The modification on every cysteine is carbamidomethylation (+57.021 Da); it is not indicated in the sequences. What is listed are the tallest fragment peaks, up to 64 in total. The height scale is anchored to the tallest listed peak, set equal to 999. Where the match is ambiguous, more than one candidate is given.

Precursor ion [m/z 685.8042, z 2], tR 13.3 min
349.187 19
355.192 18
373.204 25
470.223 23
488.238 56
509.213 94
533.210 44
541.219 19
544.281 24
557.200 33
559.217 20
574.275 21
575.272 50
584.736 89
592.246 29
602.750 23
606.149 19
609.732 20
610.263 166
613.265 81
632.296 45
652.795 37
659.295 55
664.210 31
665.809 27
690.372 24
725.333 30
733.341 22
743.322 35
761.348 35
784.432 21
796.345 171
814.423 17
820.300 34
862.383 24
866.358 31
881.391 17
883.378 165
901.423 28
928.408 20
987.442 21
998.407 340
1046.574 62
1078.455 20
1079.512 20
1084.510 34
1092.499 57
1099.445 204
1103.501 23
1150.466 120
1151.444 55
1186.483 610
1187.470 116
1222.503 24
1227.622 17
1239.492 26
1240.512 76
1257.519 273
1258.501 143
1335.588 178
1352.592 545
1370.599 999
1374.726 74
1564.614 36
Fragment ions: 349.187 (y3 +SSR); 509.213 (y4 +C); 610.263 (y5 +T); 796.345 (y6 +W); 883.378 (y7 +S); 998.407 (y8 +D); 1099.445 (y9 +T); 1186.483 (y10 +S); 1257.519 (y11 +A); 373.204 (b4); 488.238 (b5 +D); 575.272 (b6 +S); 761.348 (b7 +W); 862.383 (b8 +T); 592.246 (y5-H2O); 866.358 (y7-NH3); 541.219 (y9-H2O++); 584.736 (y10-H2O++); 1239.492 (y11-H2O); 1240.512 (y11-NH3); 355.192 (b4-H2O); 470.223 (b5-H2O); 743.322 (b7-H2O); 1370.599 (parent)
Sequence: IASTDSWTCSSR
Confidence: 0.99
Molecular formula: C55H87N17O22S
Calculated monoisotopic mass: 1369.5932 Da
Precursor mass error: +0.5 ppm
Matched intensity: 61%
Cleavages seen: 9 of 11
Observed mass: 1369.594 Da

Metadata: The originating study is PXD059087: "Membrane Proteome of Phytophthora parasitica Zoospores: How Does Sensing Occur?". Species: Phytophthora nicotianae. Recorded for this sample: material: zoospore flagella membrane fraction; time: zoospore stage; medium: V8 liquid medium, then 2% water agar for 7 days, zoospores released in water; extract: membrane-enriched (Mem-PER), SDS-PAGE gel band in-gel tryptic digest. Protease for the digest: trypsin. Run on timsTOF Pro.